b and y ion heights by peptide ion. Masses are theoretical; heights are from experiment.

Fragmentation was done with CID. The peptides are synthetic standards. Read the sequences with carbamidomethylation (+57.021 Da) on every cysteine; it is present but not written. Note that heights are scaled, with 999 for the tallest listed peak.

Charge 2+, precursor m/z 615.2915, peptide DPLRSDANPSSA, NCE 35
177.087 20 y2
326.171 10 b3
342.669 10 b6 2+
361.172 549 y4
435.209 10 b8 2+
475.215 110 y5
482.272 60 b4
483.736 110 b9 2+
509.252 40 y10 2+
527.252 370 b10 2+
546.252 20 y6
557.778 50 y11 2+
569.304 40 b5
570.768 549 b11 2+
684.331 30 b6
748.311 40 y8
755.368 130 b7
869.411 999 b8
904.412 20 y9
1053.496 140 b10

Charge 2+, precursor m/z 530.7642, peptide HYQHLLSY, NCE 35
182.081 160 y1
269.113 380 y2
283.627 60 b4 2+
301.130 70 b2
340.169 519 b5 2+
382.197 170 y3
396.711 629 b6 2+
429.188 30 b3
440.227 999 b7 2+
495.281 40 y4
566.247 200 b4
632.340 20 y5
679.331 310 b5
760.399 40 y6
792.415 440 b6
879.447 120 b7
923.462 50 y7

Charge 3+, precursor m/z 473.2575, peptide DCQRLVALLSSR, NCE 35
175.119 30 y1
231.637 40 y4 2+
262.151 190 y2
276.065 30 b2
280.616 20 b4 2+
288.179 90 y5 2+
323.698 130 y6 2+
337.158 140 b5 2+
349.183 869 y3
373.232 420 y7 2+
386.692 599 b6 2+
422.211 669 b7 2+
429.774 100 y8 2+
462.267 909 y4
478.753 170 b8 2+
507.825 20 y9 2+
535.295 999 b9 2+
560.225 50 b4
571.854 130 y10 2+
575.351 360 y5
578.811 220 b10 2+
622.327 20 b11 2+
646.388 529 y6
651.869 20 y11 2+
673.309 170 b5
745.457 70 y7
772.377 140 b6
843.414 170 b7
858.541 10 y8
956.498 70 b8

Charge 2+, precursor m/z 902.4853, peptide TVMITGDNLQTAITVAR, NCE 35
332.164 100 b3
345.224 140 y3
445.248 80 b4
446.272 859 y4
543.817 30 y10 2+
546.296 130 b5
559.356 400 y5
601.330 30 y11 2+
603.317 50 b6
629.841 30 y12 2+
630.393 270 y6
680.365 160 y13 2+
718.344 100 b7
731.441 509 y7
736.907 410 y14 2+
802.427 759 y15 2+
832.387 130 b8
851.961 140 y16 2+
859.500 669 y8
945.471 230 b9
972.584 230 y9
1073.530 220 b10
1086.627 280 y10
1174.577 130 b11
1201.654 270 y11
1245.614 150 b12
1258.675 809 y12
1358.698 609 b13
1359.723 999 y13
1459.746 120 b14
1472.807 90 y14
1558.815 200 b15
1603.847 50 y15
1629.852 70 b16

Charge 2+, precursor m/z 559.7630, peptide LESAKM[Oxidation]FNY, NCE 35
182.081 190 y1
243.134 519 b2
265.153 20 b5 2+
296.124 110 y2
330.166 70 b3
338.670 20 b6 2+
359.665 20 y5 2+
401.203 40 b4
412.205 30 b7 2+
438.700 100 y7 2+
443.193 40 y3
469.226 659 b8 2+
503.221 100 y8 2+
529.298 80 b5
590.228 30 y4
676.333 60 b6
718.323 140 y5
789.360 90 y6
823.402 190 b7
876.392 999 y7
937.445 290 b8
1005.435 30 y8

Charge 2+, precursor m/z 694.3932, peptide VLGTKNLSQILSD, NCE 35
213.160 20 b2
221.077 80 y2
334.161 150 y3
371.229 50 b4
447.245 130 y4
471.274 100 b9 2+
499.324 50 b5
509.282 10 y9 2+
527.816 909 b10 2+
559.806 30 y10 2+
575.304 220 y5
584.358 999 b11 2+
588.317 60 y11 2+
613.367 80 b6
627.874 729 b12 2+
644.859 40 y12 2+
662.336 190 y6
726.451 250 b7
775.420 10 y7
813.483 120 b8
889.463 50 y8
941.541 470 b9
1017.557 40 y9
1054.625 769 b10
1118.605 10 y10
1167.710 250 b11
1175.627 120 y11

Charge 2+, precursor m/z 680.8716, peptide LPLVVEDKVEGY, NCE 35
211.144 143 b2
239.103 82 y2
324.228 112 b3
355.671 71 y6 2+
368.145 41 y3
420.193 20 y7 2+
423.297 255 b4
447.768 20 b8 2+
467.214 31 y4
469.727 82 y8 2+
497.303 31 b9 2+
519.261 41 y9 2+
522.365 673 b5
561.824 133 b10 2+
575.803 92 y10 2+
590.335 347 b11 2+
595.309 153 y5
624.330 418 y11 2+
651.408 194 b6
710.336 255 y6
766.435 163 b7
839.378 500 y7
894.529 153 b8
938.447 999 y8
993.598 326 b9
1037.515 398 y9
1122.641 285 b10
1150.599 367 y10
1179.662 82 b11
1247.652 31 y11

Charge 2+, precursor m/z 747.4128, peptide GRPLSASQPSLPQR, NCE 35
214.130 50 b2
303.178 10 y2
399.217 10 b8 2+
400.230 200 y3
424.267 30 b4
456.749 20 y8 2+
511.299 20 b5
513.314 70 y4
547.801 30 b11 2+
582.336 50 b6
592.325 10 y11 2+
596.328 10 b12 2+
600.346 60 y5
640.852 80 y12 2+
660.357 10 b13 2+
669.368 50 b7
697.399 519 y6
797.426 230 b8
825.458 90 y7
894.479 30 b9
912.490 210 y8
981.511 110 b10
983.527 140 y9
1070.559 230 y10
1094.595 490 b11
1183.643 30 y11
1280.696 999 y12
1319.707 190 b13

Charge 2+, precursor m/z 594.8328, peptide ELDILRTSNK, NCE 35
243.134 100 b2
261.156 200 y2
348.188 100 y3
358.161 300 b3
416.256 899 y7 2+
449.235 300 y4
471.245 200 b4
473.769 500 y8 2+
530.311 899 y9 2+
605.337 500 y5
718.421 999 y6
740.430 300 b6
831.505 599 y7
841.478 200 b7
928.510 400 b8
946.532 899 y8
1042.553 500 b9